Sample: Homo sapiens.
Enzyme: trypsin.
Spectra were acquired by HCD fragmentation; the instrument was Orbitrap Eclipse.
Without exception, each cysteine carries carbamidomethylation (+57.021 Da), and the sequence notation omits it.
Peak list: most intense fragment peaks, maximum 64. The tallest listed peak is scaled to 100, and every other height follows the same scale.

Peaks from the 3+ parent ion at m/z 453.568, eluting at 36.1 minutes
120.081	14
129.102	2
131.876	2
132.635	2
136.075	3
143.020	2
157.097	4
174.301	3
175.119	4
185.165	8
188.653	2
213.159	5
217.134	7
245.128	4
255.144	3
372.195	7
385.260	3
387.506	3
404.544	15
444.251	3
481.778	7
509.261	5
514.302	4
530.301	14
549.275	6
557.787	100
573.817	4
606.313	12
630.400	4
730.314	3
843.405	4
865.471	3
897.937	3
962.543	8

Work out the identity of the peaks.
120.081 = immonium F; 175.119 = y1; 217.134 = a2; 245.128 = b2; 255.144 = y2-NH3; 372.195 = y9 3+; 385.260 = y3; 404.544 = y10 3+; 509.261 = y8 2+; 514.302 = y4; 549.275 = y9-NH3 2+; 557.787 = y9 2+; 606.313 = y10 2+

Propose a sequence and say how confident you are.
FPPMTRDELPR
Reliability: 99%